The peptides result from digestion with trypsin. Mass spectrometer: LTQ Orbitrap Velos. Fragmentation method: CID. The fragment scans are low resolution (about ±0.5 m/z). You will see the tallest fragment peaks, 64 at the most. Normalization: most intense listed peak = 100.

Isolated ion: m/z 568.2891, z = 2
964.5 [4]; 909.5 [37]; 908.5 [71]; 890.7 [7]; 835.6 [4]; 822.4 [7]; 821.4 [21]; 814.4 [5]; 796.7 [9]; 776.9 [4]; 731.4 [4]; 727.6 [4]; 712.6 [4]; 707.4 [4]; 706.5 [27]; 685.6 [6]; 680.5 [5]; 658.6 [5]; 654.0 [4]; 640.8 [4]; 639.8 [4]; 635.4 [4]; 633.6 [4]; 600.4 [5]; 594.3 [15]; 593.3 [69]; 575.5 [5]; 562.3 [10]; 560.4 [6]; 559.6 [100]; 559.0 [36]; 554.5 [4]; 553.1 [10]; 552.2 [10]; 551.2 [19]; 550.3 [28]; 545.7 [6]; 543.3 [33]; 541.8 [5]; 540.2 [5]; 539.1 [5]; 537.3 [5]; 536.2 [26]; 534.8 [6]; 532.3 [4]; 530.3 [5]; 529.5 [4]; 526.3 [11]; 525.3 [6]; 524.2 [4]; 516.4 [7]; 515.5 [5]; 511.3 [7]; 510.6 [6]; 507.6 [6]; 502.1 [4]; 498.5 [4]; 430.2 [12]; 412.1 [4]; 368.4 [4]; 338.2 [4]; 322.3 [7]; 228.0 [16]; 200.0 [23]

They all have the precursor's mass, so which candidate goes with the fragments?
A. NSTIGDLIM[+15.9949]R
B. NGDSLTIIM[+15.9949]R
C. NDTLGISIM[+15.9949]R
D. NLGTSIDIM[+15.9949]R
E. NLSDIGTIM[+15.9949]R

Choice E (NLSDIGTIM[+15.9949]R). Count of matched b and y ions: 3 for A, 4 for B, 4 for C, 6 for D and 12 for E.

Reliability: 0.99
Fragment ions:
| m/z | ion |
|---|---|
| 322.3 | y2 |
| 536.2 | y4 |
| 593.3 | y5 |
| 706.5 | y6 |
| 821.4 | y7 |
| 908.5 | y8 |
| 511.3 | y9++ |
| 228.0 | b2 |
| 430.2 | b4 |
| 543.3 | b5 |
| 600.4 | b6 |
| 814.4 | b8 |
| 525.3 | b5-H2O |
| 526.3 | b5-NH3 |
| 200.0 | a2 |
| 559.6 | parent-H2O++ |
| 537.3 | y4 isotope |
| 594.3 | y5 isotope |
| 707.4 | y6 isotope |
| 822.4 | y7 isotope |
| 909.5 | y8 isotope |